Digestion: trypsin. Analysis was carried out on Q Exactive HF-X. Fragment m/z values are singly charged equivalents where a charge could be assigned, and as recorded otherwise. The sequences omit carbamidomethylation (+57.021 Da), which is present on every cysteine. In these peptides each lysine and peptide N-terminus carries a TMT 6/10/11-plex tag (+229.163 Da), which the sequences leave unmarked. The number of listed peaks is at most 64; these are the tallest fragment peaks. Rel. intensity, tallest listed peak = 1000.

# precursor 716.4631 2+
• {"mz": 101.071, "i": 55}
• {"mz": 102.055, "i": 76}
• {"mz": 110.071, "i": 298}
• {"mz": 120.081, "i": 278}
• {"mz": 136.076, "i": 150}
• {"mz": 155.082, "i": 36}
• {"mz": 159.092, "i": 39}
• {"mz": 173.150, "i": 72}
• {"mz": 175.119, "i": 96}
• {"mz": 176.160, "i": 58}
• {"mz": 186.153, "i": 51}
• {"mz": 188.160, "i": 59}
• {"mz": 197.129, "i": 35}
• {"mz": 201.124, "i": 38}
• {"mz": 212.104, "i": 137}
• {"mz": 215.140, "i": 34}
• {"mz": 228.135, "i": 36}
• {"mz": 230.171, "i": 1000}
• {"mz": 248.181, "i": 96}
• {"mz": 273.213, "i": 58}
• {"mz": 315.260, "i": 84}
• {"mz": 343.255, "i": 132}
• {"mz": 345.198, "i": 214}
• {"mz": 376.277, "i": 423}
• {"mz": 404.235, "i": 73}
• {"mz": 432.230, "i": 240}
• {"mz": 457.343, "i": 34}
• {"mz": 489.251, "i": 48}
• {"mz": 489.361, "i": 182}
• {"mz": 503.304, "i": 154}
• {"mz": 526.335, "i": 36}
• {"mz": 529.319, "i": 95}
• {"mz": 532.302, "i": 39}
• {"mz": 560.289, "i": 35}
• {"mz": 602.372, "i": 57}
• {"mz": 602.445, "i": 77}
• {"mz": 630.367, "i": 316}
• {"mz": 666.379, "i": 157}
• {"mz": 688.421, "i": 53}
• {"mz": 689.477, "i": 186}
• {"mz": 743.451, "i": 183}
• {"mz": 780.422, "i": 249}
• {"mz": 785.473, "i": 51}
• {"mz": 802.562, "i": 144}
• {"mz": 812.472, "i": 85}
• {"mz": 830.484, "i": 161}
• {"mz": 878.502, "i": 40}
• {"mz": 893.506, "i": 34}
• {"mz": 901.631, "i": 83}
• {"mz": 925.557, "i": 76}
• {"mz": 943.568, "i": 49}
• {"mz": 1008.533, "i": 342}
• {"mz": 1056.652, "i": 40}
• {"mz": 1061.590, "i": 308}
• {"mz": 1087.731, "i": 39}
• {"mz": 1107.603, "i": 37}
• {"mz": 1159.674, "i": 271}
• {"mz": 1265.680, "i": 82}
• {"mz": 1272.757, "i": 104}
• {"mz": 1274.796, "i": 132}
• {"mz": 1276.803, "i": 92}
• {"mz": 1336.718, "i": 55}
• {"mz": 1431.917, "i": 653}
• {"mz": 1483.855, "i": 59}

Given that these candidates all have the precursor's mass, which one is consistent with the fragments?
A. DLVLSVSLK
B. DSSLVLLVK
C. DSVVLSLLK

Answer: C, DSVVLSLLK. b and y ions matched in the spectrum: 6 for A, 6 for B and 14 for C.

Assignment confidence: 99%
What each peak is: y1 376.28, y2 489.36, y3 602.45, y4 689.48, y5 802.56, y6 901.63, y8 1087.73, b1 345.20, b2 432.23, b4 630.37, b5 743.45, b6 830.48, b7 943.57, b8 1056.65, b6-H2O 812.47, b7-H2O 925.56, a2 404.24, a3 503.30, a4 602.37, p 1431.92, cleaved tag 230.17